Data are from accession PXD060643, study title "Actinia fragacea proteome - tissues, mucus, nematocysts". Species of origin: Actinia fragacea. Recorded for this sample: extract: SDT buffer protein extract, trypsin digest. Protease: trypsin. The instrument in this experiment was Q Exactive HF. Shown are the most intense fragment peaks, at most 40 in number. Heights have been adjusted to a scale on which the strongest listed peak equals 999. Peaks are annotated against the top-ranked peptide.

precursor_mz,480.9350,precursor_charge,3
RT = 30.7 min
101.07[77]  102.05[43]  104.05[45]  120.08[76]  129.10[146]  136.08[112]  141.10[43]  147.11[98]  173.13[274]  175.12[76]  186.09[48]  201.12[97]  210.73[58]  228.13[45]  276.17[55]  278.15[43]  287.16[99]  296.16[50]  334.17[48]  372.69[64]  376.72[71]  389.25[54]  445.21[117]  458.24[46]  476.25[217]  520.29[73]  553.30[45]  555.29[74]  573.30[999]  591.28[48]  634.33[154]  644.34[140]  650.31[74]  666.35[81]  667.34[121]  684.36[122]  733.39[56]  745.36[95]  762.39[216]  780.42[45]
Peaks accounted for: a1+ = 101.07 | imm E = 102.05 | imm M = 104.05 | b2-H2O++ = 120.08 | y1-H2O+ = 129.10 | y1+ = 147.11 | internal AN = 186.09 | internal NL = 228.13 | y2+ = 278.15 | y5++ = 287.16 | internal PPT = 296.16 | b6-NH3++ = 334.17 | y4-H2O+ = 458.24 | y4+ = 476.25 | b5-NH3+ = 553.30 | y5-H2O+ = 555.29 | y5+ = 573.30 | y6+ = 644.34 | b6-H2O+ = 666.35 | b6-NH3+ = 667.34 | b6+ = 684.36 | b7-NH3+ = 780.42
Possible identities: {"QKEIANLAPPTMK": "99%"}
PTMs: none
Calculated mass: 1439.7806 Da
Error: +1.8 ppm
Share of listed intensity explained: 61%
Backbone bonds with an ion: 6 of 12
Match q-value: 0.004
From protein: Actin, cytoplasmic-like (LOC116301916, A0A6P8IJM9)
Measured neutral mass: 1439.783 Da
Termini: one end was not made by the enzyme
Residues the ladder does not order: Q1-N6, P10-T11